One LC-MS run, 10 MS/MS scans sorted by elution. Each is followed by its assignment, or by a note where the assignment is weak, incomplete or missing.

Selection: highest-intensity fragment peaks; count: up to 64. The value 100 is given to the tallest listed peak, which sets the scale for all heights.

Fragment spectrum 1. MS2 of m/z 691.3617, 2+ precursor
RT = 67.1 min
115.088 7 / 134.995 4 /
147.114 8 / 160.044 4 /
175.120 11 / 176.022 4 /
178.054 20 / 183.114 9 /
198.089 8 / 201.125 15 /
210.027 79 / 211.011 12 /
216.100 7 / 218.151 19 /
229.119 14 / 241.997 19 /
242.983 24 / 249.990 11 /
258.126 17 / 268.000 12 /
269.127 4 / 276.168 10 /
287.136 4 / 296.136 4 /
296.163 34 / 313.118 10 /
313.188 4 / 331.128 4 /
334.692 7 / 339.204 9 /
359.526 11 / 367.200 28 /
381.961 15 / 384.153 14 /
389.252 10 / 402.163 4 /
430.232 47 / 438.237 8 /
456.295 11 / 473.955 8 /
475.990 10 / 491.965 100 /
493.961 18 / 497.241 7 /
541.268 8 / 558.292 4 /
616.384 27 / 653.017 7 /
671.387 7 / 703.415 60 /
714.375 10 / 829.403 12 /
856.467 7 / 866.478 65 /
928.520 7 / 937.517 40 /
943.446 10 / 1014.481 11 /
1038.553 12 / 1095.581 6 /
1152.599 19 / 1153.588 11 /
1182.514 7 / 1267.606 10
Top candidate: LDGGTAYSGAVITR selected as M+1 (99%)
Mods: none; Share of listed intensity explained: 31%; Bond coverage: 10 of 13
Peak assignments:
y1 175.12
internal GGT-H2O 198.09
a2 201.13
internal GGT 216.10
b2 229.12
y2 276.17
internal GGTA 287.14
internal DGGT 331.13
y3 389.25
b6-H2O 497.24
y6 616.38
y7 703.42
y8 866.48
y9 937.52
y10 1038.55
y11 1095.58
y12 1152.60

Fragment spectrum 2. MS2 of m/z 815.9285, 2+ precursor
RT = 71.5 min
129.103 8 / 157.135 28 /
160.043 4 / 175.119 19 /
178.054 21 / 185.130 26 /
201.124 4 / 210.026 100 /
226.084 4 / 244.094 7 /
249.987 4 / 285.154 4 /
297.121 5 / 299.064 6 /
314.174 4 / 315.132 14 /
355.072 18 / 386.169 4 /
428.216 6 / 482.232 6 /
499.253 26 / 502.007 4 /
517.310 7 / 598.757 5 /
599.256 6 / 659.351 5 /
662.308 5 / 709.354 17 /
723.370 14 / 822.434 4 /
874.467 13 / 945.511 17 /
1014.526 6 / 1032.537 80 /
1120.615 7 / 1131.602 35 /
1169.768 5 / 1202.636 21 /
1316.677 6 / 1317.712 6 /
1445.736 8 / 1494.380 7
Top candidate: AIENAVSADEIKVDR selected as M+1 (99%)
Mods: none; Share of listed intensity explained: 59%; Bond coverage: 9 of 14
Peak assignments:
a2 157.14
y1 175.12
b2 185.13
internal EN-H2O 226.08
internal EN 244.09
internal ENA-H2O 297.12
b3 314.17
internal ENA 315.13
b4 428.22
b5-NH3 482.23
b5 499.25
y4 517.31
y13^2+ 723.37
y7 874.47
y8 945.51
y9-H2O 1014.53
y9 1032.54
y10 1131.60
y11 1202.64
y12 1316.68
y13 1445.74

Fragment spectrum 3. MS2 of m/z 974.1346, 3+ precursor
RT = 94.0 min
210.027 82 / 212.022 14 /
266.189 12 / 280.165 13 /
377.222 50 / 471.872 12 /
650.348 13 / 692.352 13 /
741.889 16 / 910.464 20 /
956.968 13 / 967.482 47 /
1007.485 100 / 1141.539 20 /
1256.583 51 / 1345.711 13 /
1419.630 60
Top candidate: EISVHPSAGEPPVTVYDSSGPYTDTSVK selected as M+1 (90%)
Mods: none; Share of listed intensity explained: 64%; Bond coverage: 7 of 27
Peak assignments:
y6 650.35
b14-H2O^2+ 692.35
b15-H2O^2+ 741.89
y8 910.46
y18^2+ 956.97
y9 967.48
b10 1007.49
y11 1141.54
y12 1256.58
y13 1419.63

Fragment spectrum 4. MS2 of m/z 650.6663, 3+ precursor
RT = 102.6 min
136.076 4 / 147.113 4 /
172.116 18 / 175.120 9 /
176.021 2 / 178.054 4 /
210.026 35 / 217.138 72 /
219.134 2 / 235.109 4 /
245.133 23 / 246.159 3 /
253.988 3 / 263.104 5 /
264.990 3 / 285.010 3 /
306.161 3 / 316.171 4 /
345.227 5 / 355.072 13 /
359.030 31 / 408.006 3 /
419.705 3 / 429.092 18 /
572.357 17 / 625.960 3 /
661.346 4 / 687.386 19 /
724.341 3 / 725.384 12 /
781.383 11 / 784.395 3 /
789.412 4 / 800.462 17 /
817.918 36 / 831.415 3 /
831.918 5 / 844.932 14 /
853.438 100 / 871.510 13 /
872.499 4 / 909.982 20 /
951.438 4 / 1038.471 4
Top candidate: unknown

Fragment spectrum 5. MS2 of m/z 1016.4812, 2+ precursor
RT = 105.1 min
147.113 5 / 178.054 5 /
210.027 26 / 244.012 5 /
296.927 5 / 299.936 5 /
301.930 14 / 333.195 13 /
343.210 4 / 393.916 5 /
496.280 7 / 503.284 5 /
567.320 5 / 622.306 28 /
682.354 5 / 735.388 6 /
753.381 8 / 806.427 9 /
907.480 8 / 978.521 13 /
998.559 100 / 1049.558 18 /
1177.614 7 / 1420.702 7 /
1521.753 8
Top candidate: YSTSATNEQAATAIASMWK selected as M+1 (99%)
Mods: none; Share of listed intensity explained: 38%; Bond coverage: 11 of 18
Peak assignments:
y1 147.11
y2 333.20
y5 622.31
y6 735.39
y7 806.43
y8 907.48
y9 978.52
y10 1049.56
y11 1177.61
y13 1420.70
y14 1521.75

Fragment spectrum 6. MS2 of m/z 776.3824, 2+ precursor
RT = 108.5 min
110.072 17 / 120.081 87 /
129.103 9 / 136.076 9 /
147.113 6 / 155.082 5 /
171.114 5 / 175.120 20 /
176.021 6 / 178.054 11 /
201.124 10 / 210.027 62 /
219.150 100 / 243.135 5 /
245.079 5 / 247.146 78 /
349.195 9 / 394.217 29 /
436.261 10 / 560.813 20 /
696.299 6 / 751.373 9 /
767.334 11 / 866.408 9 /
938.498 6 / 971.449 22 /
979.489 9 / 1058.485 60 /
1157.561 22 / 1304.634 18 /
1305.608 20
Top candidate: FVFVSGYAEDAFAK selected as M+1 (99%)
Mods: none; Share of listed intensity explained: 68%; Bond coverage: 7 of 13
Peak assignments:
immonium F 120.08
y1-H2O 129.10
immonium Y 136.08
y1 147.11
y2-NH3 201.12
a2 219.15
internal ED 245.08
b2 247.15
b3 394.22
y4 436.26
y7 751.37
y9 971.45
y10 1058.49
y11 1157.56
y12 1304.63

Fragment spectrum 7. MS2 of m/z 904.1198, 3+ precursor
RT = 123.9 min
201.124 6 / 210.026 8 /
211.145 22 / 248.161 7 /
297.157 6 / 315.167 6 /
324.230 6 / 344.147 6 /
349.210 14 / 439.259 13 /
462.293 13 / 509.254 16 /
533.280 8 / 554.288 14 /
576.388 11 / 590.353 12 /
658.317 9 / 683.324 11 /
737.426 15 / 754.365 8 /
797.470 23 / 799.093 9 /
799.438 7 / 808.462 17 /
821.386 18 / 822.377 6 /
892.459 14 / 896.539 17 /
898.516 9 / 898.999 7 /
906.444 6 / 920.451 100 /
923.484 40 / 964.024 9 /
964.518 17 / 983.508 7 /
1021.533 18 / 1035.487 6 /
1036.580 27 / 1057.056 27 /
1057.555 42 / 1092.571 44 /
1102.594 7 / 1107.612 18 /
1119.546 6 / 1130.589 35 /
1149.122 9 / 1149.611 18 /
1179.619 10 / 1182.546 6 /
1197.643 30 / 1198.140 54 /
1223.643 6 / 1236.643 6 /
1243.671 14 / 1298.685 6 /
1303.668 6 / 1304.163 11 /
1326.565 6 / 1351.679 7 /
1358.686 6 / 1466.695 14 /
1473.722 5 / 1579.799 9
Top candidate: DTGRVEYVPILDDEALDAFQLTTK selected as M+1 (90%)
Mods: none; Share of listed intensity explained: 51%; Bond coverage: 17 of 23
Peak assignments:
internal PI 211.15
y2 248.16
internal PIL 324.23
internal LDD 344.15
y3 349.21
internal PILD 439.26
y4 462.29
b9^2+ 509.25
internal PILDD 554.29
y5 590.35
b6 658.32
internal PILDDE 683.32
y6 737.43
y7 808.46
b7 821.39
a8 892.46
b8 920.45
y8 923.48
y9 1036.58
a10 1102.59
y10 1107.61
b10 1130.59
y11 1236.64
b11 1243.67
y12 1351.68
b12 1358.69
y13 1466.70
b13 1473.72
y14 1579.80

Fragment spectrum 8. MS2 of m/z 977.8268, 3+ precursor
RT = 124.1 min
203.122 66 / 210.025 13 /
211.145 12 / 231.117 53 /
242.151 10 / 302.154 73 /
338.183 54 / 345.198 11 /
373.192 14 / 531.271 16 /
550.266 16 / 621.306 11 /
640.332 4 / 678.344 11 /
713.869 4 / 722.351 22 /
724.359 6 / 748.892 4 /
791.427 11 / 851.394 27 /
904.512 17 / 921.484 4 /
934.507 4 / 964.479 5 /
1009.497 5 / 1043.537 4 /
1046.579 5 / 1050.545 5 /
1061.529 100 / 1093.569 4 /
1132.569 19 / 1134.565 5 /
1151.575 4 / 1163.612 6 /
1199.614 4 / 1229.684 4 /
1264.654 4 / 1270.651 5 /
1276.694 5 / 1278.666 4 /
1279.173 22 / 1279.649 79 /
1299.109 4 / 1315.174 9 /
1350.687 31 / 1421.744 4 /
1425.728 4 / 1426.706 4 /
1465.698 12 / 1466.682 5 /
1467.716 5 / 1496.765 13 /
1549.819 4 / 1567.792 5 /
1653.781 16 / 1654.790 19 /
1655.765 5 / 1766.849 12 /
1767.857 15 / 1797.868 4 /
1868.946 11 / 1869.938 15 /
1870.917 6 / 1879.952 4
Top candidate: MVAAPMAAGLHLISTGEFAPLETAPDYR selected as M+2 (99%)
Mods: none; Share of listed intensity explained: 62%; Bond coverage: 15 of 27
Peak assignments:
a2 203.12
internal PL 211.15
b2 231.12
internal VAA 242.15
b3 302.15
y2 338.18
a4 345.20
b4 373.19
y9^2+ 531.27
y4 550.27
y5 621.31
y6 722.35
y7 851.39
y8 964.48
y9 1061.53
y10 1132.57
b12 1163.61
b13 1276.69
y13 1465.70
y15 1653.78
y15 isotope 1654.79
b19 1868.95
b19 isotope 1869.94
y17 1879.95

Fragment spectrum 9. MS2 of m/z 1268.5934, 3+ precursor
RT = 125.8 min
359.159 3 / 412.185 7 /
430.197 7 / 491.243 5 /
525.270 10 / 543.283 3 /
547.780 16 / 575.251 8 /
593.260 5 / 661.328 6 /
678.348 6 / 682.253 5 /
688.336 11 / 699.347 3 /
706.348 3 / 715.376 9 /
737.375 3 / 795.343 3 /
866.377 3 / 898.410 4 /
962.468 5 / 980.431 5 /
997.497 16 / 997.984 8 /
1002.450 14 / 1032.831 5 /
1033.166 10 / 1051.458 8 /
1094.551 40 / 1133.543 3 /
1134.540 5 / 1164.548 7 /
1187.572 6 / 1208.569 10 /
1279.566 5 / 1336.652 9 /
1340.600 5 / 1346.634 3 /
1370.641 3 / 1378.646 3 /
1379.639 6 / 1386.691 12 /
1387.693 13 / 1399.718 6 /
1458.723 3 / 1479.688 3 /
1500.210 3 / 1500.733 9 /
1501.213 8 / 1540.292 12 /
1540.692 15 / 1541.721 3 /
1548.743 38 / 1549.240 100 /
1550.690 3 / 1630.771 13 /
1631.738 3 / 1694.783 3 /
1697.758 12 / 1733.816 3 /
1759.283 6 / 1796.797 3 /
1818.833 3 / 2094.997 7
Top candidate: IATEGAYPPYNN(deam)LTSDGKLVGFDVDIANALC(cam)DEMK selected as M+1 (50%); else IATEGAYPPYN(deam)NLTSDGKLVGFDVDIANALC(cam)DEMK selected as M+1 (40%)
Peak assignments (best match):
internal ATEG 359.16
b6-H2O 525.27
b6 543.28
a7 678.35
y5 682.25
b7-H2O 688.34
b7 706.35
y6 795.34
y7 866.38
y8 980.43
y9 1051.46
y10 1164.55
y11 1279.57
y25^2+ 1370.64
y12 1378.65
y12 isotope 1379.64
y28-NH3^2+ 1540.69
y28^2+ 1549.24
y29^2+ 1630.77
y31^2+ 1694.78
y15 1697.76
y32^2+ 1759.28
y16 1796.80
y19 2095.00

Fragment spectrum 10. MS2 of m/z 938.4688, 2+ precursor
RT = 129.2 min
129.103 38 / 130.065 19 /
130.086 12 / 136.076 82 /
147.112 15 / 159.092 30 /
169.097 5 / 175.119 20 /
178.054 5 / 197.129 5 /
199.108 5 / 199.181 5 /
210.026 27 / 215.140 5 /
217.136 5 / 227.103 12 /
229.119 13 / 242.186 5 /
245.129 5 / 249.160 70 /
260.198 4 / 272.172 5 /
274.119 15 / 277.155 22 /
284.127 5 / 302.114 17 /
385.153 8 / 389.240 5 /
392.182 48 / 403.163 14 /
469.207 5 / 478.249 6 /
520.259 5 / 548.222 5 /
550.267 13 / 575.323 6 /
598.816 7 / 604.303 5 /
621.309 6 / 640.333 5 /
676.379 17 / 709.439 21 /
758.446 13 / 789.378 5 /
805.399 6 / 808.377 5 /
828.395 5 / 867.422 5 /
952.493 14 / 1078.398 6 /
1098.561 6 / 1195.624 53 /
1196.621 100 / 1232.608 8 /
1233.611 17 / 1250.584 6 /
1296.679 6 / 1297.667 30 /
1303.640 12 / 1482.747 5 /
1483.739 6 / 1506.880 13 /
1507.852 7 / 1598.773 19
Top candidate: YIDWTPFFQTWELK selected as M+2 (90%); else YIDWTPFFQ(deam)TWELK selected as M+1 (5%)
Mods: none; Share of listed intensity explained: 58%; Bond coverage: 10 of 13
Peak assignments (best match):
y1-H2O 129.10
y1-NH3 130.09
immonium Y 136.08
y1 147.11
immonium W 159.09
y2-H2O 242.19
a2 249.16
y2 260.20
b2 277.16
internal DWT-H2O 385.15
y3 389.24
b3 392.18
internal DWT 403.16
internal PFFQ 520.26
y4 575.32
internal PFFQT 621.31
y10-NH3^2+ 640.33
y5 676.38
y8 1098.56
y9 1195.62
y9 isotope 1196.62
y10 1296.68
y11 1482.75
y11 isotope 1483.74

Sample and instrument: Protease used: trypsin. Recorded on Q Exactive.